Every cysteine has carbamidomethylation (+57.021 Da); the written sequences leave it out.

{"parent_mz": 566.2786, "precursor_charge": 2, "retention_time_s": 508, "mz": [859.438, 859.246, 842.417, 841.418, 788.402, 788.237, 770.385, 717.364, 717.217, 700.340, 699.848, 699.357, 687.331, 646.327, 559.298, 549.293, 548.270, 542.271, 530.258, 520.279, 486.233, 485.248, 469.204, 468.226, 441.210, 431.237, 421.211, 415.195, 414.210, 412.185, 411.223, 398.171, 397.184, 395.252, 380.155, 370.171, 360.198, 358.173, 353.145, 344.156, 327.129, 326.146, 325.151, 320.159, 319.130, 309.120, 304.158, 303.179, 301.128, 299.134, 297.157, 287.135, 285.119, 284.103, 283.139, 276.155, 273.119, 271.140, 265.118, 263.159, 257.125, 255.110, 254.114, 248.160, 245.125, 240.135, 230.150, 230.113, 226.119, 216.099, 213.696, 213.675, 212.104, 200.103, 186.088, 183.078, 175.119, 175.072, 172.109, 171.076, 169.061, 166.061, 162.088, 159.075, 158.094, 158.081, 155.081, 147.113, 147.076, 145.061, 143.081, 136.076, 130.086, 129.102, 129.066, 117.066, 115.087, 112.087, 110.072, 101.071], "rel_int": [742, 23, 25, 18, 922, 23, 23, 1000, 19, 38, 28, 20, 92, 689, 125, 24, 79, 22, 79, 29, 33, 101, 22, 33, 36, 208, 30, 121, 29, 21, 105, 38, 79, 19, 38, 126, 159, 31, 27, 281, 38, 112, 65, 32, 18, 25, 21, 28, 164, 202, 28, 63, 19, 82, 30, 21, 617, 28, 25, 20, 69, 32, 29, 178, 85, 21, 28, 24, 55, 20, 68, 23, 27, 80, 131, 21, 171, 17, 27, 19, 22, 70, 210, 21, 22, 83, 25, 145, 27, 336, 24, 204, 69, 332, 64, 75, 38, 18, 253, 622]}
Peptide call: SGQAAASQAGGAR
How sure: 99%
PTMs: none; Calculated mass: 1130.5428 Da; Precursor mass error: -0.2 ppm; Matched intensity: 69%; Protein: Chondroitin sulfate synthase 1 (CHSY1, Q86X52)
Matched peaks: Imm-Q (101.071); Imm-R-NH3 (112.087); int. AA-CO (115.087); a2 (117.066); int. AG (129.066); int. AA (143.081); b2 (145.061); y1-NH3 (158.094); int. AS (159.075); int. QA-CO (172.109); y1 (175.119); int. GQ (186.088); int. QA (200.103); int. AAS-H2O (212.104); int. SQ (216.099); int. AAS (230.113); a3 (245.125); b3-H2O (255.110); int. GQA (257.125); int. QAA (271.140); b3 (273.119); int. ASQ (287.135); y3 (303.179); b4-H2O (326.146); b4-NH3 (327.129); b4 (344.156); int. AASQ (358.173); y4 (360.198); b5-H2O (397.184); b5-NH3 (398.171); y5-NH3 (414.210); b5 (415.195); y5 (431.237); b6-H2O (468.226); b6-NH3 (469.204); y11-H2O^2 (485.248); b6 (486.233); y6-NH3 (542.271); y6 (559.298); y7 (646.327); y8-H2O (699.357); y8-NH3 (700.340); y8 (717.364); y9-H2O (770.385); y9 (788.402); y10-H2O (841.418); y10-NH3 (842.417); y10 (859.438)

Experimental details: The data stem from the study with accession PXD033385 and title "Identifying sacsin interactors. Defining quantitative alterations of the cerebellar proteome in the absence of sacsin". The study covers Homo sapiens and Mus musculus. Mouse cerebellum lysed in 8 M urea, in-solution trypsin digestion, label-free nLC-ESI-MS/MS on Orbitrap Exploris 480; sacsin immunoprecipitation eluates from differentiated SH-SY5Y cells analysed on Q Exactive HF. Proteins were digested with trypsin. MS2 fragmentation method: HCD.